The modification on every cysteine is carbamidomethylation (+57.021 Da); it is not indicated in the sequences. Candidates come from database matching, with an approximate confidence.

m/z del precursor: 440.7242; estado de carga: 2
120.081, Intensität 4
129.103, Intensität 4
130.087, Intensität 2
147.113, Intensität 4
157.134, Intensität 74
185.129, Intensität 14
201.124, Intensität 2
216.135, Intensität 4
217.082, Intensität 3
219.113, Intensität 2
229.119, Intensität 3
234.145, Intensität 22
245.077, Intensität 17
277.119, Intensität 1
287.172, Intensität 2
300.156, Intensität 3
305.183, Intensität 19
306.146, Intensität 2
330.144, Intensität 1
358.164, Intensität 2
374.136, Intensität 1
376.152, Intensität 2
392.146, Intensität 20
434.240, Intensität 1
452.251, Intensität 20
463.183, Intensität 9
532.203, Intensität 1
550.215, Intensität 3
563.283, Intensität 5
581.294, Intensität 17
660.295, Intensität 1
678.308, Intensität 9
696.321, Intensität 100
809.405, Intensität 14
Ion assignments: 147.113 y1; 234.145 y2; 305.183 y3; 452.251 y4; 581.294 y5; 696.321 y6; 809.405 y7; 185.129 b2; 300.156 b3; 129.103 y1-H2O; 130.087 y1-NH3; 216.135 y2-H2O; 287.172 y3-H2O; 434.240 y4-H2O; 563.283 y5-H2O; 678.308 y6-H2O; 157.134 a2; 201.124 int LD-CO; 217.082 int DE-CO; 219.113 int FA; 229.119 int LD; 245.077 int DE; 277.119 int EF; 306.146 int FAS; 358.164 int LDE; 374.136 int DEF-H2O; 392.146 int DEF; 463.183 int DEFA; 120.081 immonium F
Sequence: ALDEFASK
How sure: 99%
Calculated monoisotopic mass: 879.4338 Da
Error: +0.1 ppm
Explained intensity: 98%
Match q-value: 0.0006
Residues whose order the peaks leave open: none

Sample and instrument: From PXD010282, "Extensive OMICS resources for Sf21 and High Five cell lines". The study's record names Spodoptera frugiperda and Trichoplusia ni. Proteins were digested with trypsin. Where isotope peaks gave a fragment's charge, it was converted to its singly charged m/z.